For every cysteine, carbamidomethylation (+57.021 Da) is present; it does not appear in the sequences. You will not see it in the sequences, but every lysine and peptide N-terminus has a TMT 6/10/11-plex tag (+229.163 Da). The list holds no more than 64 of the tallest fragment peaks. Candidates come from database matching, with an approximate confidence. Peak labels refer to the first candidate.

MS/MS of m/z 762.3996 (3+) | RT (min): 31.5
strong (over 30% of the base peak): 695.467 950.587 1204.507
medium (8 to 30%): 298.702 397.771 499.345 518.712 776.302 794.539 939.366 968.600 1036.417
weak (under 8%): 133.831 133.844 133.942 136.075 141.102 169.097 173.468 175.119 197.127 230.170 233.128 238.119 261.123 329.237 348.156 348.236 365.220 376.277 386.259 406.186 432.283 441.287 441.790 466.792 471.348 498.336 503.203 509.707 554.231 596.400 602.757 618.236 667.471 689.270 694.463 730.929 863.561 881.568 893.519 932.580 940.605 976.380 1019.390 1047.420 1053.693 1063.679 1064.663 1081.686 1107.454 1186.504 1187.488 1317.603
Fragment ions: 175.119 = y1, 406.186 = y3, 503.203 = y4, 618.236 = y5, 689.270 = y6, 776.302 = y7, 939.366 = y8, 1036.417 = y9, 518.712 = y9++, 1107.454 = y10, 554.231 = y10++, 1204.507 = y11, 602.757 = y11++, 1317.603 = y12, 329.237 = b1, 386.259 = b2, 499.345 = b3, 596.400 = b4, 695.467 = b5, 794.539 = b6, 881.568 = b7, 968.600 = b8, 1081.686 = b9, 1019.390 = y9-NH3, 509.707 = y9-H2O++, 1186.504 = y11-H2O, 1187.488 = y11-NH3, 863.561 = b7-H2O, 950.587 = b8-H2O, 1063.679 = b9-H2O, 471.348 = a3, 667.471 = a5, 940.605 = a8, 1053.693 = a9, 141.102 = int(PA-CO), 169.097 = int(PA), 197.127 = int(PV), 233.128 = int(PY-CO), 261.123 = int(PY), 348.156 = int(PYS), 136.075 = imm Y, 230.170 = tag ion
Sequence: VGLPVVSSIPAPYSADD(-18.01)CAR
Posterior probability: 0.75
Next best: VGLPVVSSIPAPYSAD(-18.01)DCAR (prob. 0.15)
Same sequence; the site is what is uncertain.

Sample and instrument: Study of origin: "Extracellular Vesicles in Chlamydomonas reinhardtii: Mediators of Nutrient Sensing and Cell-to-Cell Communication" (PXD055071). The origin of the sample is Chlamydomonas reinhardtii. The sample: material: extracellular vesicles from culture medium. The protease here was trypsin. Fragmentation: HCD; instrument: Orbitrap Fusion.